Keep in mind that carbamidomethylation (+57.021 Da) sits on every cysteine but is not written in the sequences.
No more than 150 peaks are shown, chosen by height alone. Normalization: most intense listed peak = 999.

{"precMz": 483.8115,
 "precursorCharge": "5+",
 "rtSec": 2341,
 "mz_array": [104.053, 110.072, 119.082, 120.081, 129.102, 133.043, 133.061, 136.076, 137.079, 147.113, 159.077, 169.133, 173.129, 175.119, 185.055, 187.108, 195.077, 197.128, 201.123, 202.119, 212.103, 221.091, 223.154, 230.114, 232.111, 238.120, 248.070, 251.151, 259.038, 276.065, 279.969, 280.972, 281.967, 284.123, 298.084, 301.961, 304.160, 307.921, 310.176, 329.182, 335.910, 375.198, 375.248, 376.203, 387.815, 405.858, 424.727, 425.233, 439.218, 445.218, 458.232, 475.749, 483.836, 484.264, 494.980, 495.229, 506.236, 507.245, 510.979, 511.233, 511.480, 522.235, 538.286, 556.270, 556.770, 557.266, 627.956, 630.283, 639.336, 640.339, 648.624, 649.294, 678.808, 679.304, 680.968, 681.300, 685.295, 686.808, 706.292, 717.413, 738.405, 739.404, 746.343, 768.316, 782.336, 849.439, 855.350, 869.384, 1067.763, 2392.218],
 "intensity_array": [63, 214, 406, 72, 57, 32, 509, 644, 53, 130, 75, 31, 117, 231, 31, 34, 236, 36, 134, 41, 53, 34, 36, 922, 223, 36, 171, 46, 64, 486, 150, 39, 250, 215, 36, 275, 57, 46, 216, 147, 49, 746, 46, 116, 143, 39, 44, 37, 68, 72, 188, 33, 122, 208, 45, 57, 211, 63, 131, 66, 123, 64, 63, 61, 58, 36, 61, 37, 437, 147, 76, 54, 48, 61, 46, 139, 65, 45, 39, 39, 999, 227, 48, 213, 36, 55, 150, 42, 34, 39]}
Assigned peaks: 175.119 [y(1) +R], 304.160 [y(2) +E], 375.198 [y(3) +A], 522.235 [y(4) +M[+15.9949]], 685.295 [y(5) +Y], 648.624 [y(15)+++], 680.968 [y(16)+++ +P], 276.065 [b(2) +DC], 458.232 [y(4)-CH4SO], 248.070 [a(2)], 104.053 [M immonium], 110.072 [H immonium], 133.043 [C(cam) immonium], 136.076 [Y immonium], 137.079 [Y immonium isotope], 376.203 [y(3) isotope]
Best hit: DCVPPREEHVEHMNYM[+15.9949]AER [0.80]; alternatively DCVPPREEHVEHM[+15.9949]NYMAER [0.10]
Neutral mass: 2414.021 Da

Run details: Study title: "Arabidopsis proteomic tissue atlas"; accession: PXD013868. Sample source (organism): Arabidopsis thaliana. Tissues homogenized, trypsin digested; full proteome fractionated by hydrophilic strong anion exchange (24 fractions), phosphopeptides IMAC-enriched and basic RP fractionated; native SEC (Superose 6, 80 fractions); DDA on Q Exactive HF. Experimental condition: strain: Columbia-0; genotype: wild type. Digestion enzyme: trypsin. Spectra from Q Exactive HF, fragmentation method HCD.